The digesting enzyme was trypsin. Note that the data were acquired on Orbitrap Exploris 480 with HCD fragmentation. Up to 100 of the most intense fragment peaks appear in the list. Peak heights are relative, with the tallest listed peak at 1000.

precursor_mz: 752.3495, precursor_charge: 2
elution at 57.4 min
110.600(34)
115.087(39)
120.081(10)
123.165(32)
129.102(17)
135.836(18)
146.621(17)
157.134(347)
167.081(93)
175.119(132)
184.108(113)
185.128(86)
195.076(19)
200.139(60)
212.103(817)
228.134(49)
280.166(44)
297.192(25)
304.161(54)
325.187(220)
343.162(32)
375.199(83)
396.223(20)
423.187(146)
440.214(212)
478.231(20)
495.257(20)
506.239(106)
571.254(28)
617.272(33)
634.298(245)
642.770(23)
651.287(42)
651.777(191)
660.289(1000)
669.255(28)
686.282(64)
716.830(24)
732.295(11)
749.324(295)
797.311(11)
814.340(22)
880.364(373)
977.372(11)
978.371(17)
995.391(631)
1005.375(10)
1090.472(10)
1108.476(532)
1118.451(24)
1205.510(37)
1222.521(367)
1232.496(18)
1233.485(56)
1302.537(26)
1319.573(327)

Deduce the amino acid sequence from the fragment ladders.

Precursor m/z 752.3495, charge 2+, neutral mass 1502.684 Da.

The y series goes from the C-terminus, and its starting value is water plus a proton (19.018):
y1 175.119: +156.101 = R
y2 304.161: +129.042 = E
y3 375.199: +71.038 = A
y4 506.239: +131.040 = M
y5 634.298: +128.059 = Q
y6 749.324: +115.026 = D
y7 880.364: +131.040 = M
y8 995.391: +115.027 = D
y9 1108.476: +113.085 = L/I
y10 1222.521: +114.045 = N
y11 1319.573: +97.052 = P
Subtracting the last y ion from MH+: 184.12 = tentatively A + L/I, order unknown

The b series goes from the N-terminus, and its starting value is a proton (1.007):
b2 185.128: +184.121 = tentatively A + L/I, order unknown
b4 396.223: +211.095 = tentatively N + P, order unknown

Putting the steps together: <gap 184.121>PNLDMDQMAER. This is not a full sequence. L = Leu or Ile.

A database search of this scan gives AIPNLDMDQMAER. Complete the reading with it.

AI weighs 184.121, for the gap of 184.121.
Whole peptide: calculated 1502.686 Da, measured 1502.684.

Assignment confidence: secure
Marked peaks:
  157.13 a2
  175.12 y1
  184.11 PN-28 internal
  185.13 b2
  200.14 NL-28 internal
  212.10 PN internal
  228.13 NL internal
  304.16 y2
  325.19 IPN internal
  343.16 NLD internal
  375.20 y3
  396.22 b4
  440.21 PNLD internal
  506.24 y4
  571.25 PNLDM internal
  617.27 y5-17
  634.30 y5
  651.29 y11-18^2
  651.78 y11-17^2
  660.29 y11^2
  686.28 PNLDMD internal
  716.83 y12^2
  732.30 y6-17
  749.32 y6
  880.36 y7
  977.37 y8-18
  978.37 y8-17
  995.39 y8
  1090.47 y9-18
  1108.48 y9
  1222.52 y10
  1302.54 y11-17
  1319.57 y11